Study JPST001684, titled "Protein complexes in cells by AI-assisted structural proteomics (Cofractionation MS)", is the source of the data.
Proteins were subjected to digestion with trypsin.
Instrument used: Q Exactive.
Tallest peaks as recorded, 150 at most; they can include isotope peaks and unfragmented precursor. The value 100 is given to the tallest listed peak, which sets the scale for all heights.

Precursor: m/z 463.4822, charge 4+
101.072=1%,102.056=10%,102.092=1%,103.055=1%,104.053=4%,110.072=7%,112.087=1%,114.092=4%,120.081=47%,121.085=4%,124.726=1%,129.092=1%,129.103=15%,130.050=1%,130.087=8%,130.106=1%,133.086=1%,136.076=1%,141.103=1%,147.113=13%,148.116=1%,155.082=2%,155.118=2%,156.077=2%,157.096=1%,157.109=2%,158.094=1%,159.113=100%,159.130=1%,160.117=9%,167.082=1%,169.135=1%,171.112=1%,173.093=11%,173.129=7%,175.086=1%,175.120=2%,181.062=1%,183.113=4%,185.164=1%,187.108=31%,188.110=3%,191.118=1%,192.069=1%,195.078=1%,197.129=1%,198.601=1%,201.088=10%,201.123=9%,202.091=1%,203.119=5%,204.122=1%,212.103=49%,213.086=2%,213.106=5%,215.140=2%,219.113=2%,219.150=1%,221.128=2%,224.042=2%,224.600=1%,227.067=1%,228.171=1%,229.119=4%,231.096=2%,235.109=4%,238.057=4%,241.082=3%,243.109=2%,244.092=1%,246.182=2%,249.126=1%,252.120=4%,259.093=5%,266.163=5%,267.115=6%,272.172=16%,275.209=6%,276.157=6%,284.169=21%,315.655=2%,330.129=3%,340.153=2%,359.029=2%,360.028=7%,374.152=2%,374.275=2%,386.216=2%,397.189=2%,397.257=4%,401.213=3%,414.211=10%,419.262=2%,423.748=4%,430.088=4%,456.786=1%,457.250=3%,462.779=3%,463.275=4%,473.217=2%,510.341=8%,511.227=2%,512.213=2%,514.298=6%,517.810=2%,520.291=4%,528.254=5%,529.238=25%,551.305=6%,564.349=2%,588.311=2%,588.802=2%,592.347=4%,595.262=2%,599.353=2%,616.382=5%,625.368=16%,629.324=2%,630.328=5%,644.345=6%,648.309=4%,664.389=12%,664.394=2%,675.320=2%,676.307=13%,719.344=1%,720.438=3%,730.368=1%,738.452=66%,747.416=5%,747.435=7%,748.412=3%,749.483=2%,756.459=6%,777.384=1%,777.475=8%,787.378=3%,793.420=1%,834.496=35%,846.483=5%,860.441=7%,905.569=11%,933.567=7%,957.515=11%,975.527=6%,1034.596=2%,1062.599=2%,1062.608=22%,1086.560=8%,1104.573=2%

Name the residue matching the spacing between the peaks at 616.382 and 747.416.
Observed 131.034, residue mass 131.040, matched to methionine (M).

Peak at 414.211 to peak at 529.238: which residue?
A gap of 115.027 fits asparagine (N) with deamidation, residue mass 115.027.

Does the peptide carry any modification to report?
Yes. Modification entry: deamidation on N4.

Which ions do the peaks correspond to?
120.081 imm. F, 529.238 b4, 129.103 y1-H2O, 147.113 y1, 676.307 b5, 957.515 y8-H2O, 414.211 b3, 102.056 imm. E, 1086.560 y9-H2O, 130.087 y1-NH3, 975.527 y8, 275.209 y2, 846.483 y7, 616.382 y5, 747.416 y6, 104.053 imm. M, 423.748 y7²⁺, 121.085 imm. F+i, 648.309 a5, 330.129 int. AEE, 374.152 int. MNQ, 588.311 y10²⁺, 1104.573 y9, 512.213 b4-NH3, 599.353 y5-NH3, 374.275 y3, 386.216 a3, 511.227 b4-H2O, 397.189 b3-NH3, 473.217 int. VMNQ, 112.087 imm. R-NH3, 101.072 imm. Q, 148.116 y1+i, 130.106 y1-H2O+i, 198.601 b3-H2O²⁺

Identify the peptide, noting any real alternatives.
RQEN(+0.98)FAEEVMNQVKK
Confidence: 95%

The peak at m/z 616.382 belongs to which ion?
mz=616.382; ion=y5; description=the last 5 residues (NQVKK), charge 1+

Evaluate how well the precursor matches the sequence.
The calculated m/z is 463.4821, so the error is +0.2 ppm.

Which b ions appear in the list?
b3, b4 and b5.

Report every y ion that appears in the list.
y1, y2, y3, y5, y6, y7, y8, y9 and y10.